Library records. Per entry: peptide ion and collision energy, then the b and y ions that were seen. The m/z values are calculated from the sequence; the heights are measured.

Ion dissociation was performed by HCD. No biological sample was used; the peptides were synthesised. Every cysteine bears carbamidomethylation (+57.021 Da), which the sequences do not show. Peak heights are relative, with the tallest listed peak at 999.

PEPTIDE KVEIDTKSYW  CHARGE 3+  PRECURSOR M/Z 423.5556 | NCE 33
205.097=999 = y1
228.171=205 = b2
342.671=28 = y5++
357.213=581 = b3
368.160=71 = y2
451.253=112 = b8++
456.727=35 = y7++
470.297=276 = b4
532.785=43 = b9++
583.287=126 = y4
585.324=372 = b5
684.335=109 = y5
686.372=154 = b6
814.467=84 = b7
901.499=40 = b8

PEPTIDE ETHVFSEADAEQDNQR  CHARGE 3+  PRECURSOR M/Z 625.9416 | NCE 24
175.119=121 = y1
303.178=92 = y2
330.657=160 = y5++
368.156=42 = b3
395.178=105 = y6++
415.688=36 = b7++
417.220=259 = y3
430.696=131 = y7++
451.206=96 = b8++
467.225=143 = b4
488.210=39 = y8++
508.720=398 = b9++
523.729=50 = y9++
532.247=660 = y4
544.238=203 = b10++
608.759=78 = b11++
614.293=150 = b5
660.306=999 = y5
672.789=36 = b12++
701.325=90 = b6
789.349=516 = y6
830.368=213 = b7
860.386=205 = y7
901.405=198 = b8
975.413=124 = y8
1016.432=404 = b9
1046.450=17 = y9
1087.469=285 = b10
1216.512=118 = b11

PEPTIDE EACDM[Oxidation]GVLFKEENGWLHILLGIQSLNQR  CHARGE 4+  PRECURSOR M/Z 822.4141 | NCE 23
175.119=74 = y1
201.087=135 = b2
265.656=50 = y4++
303.178=83 = y2
309.172=121 = y5++
361.118=73 = b3
373.201=455 = y6++
417.220=510 = y3
429.743=87 = y7++
458.254=80 = y8++
476.145=13 = b4
514.796=58 = y9++
530.305=271 = y4
617.337=999 = y5
623.180=24 = b5
678.301=47 = b17+++
696.410=40 = y12++
707.380=20 = y18+++
713.305=15 = b12++
715.996=54 = b18+++
745.395=778 = y6
750.078=155 = y19+++
752.952=17 = y13++
753.691=85 = b19+++
779.270=23 = b7
791.385=113 = b20+++
799.101=154 = y20+++
810.392=68 = b21+++
836.796=295 = y21+++
848.087=45 = b22+++
858.479=87 = y7
869.818=28 = y22+++
874.502=50 = y15++
888.826=201 = y23+++
890.773=43 = b23+++
915.501=285 = y8
919.784=27 = b24+++
931.523=109 = y16++
937.837=101 = y24+++
976.180=183 = y25+++
996.045=49 = y17++
1028.585=104 = y9
1029.523=230 = y26+++
1060.566=46 = y18++
1141.669=78 = y10
1186.574=32 = b20++
1215.085=70 = b21++
1271.627=49 = b22++

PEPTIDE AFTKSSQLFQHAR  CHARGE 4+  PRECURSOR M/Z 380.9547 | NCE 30
175.119=528 = y1
192.111=67 = y3++
219.113=130 = b2
220.119=18 = y5+++
246.156=343 = y2
256.140=31 = y4++
329.675=160 = y5++
383.215=885 = y3
386.217=120 = y6++
401.219=69 = y10+++
434.902=76 = y11+++
448.255=20 = b4
450.246=32 = y7++
483.925=58 = y12+++
493.762=118 = y8++
511.274=992 = y4
537.278=481 = y9++
601.325=171 = y10++
651.849=53 = y11++
658.342=999 = y5
771.426=453 = y6
899.485=105 = y7
986.517=55 = y8
1073.549=154 = y9

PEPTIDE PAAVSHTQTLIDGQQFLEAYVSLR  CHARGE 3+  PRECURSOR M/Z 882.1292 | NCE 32
169.097=276 = b2
175.119=490 = y1
240.134=281 = b3
288.203=86 = y2
339.203=147 = b4
375.235=336 = y3
396.704=83 = b8++
426.235=96 = b5
447.227=297 = b9++
474.303=315 = y4
503.769=274 = b10++
560.311=124 = b11++
563.294=137 = b6
617.825=180 = b12++
637.367=407 = y5
646.336=104 = b13++
664.341=154 = b7
708.404=655 = y6
710.365=219 = b14++
774.394=269 = b15++
792.400=193 = b8
837.446=999 = y7
893.448=250 = b9
950.531=965 = y8
1006.532=369 = b10
1097.599=725 = y9
1119.616=268 = b11
1225.658=234 = y10
1234.643=171 = b12
1235.634=186 = b23++
1353.716=121 = y11
1410.738=155 = y12
1419.723=141 = b14
1525.765=143 = y13

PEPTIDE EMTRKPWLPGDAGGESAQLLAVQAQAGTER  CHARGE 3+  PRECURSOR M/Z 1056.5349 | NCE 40
175.119=437 = y1
462.231=155 = y4
518.239=199 = b4
533.268=201 = y5
646.334=300 = b5
656.329=76 = b11++
661.326=166 = y6
732.363=342 = y7
743.387=58 = b6
856.907=91 = b16++
860.422=516 = y8
892.425=78 = b17++
929.466=181 = b7
956.455=158 = b18++
959.490=560 = y9
1030.528=999 = y10
1042.550=514 = b8
1143.612=551 = y11
1256.696=318 = y12
1311.651=263 = b11
1384.754=138 = y13
1455.791=72 = y14

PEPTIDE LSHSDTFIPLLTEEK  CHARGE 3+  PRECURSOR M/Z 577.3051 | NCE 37
147.113=155 = y1
276.155=205 = y2
338.182=159 = b3
405.198=121 = y3
415.237=371 = y7++
425.214=41 = b4
506.246=473 = y4
540.241=147 = b5
619.330=603 = y5
641.289=246 = b6
732.414=363 = y6
788.357=655 = b7
829.467=999 = y7
901.441=63 = b8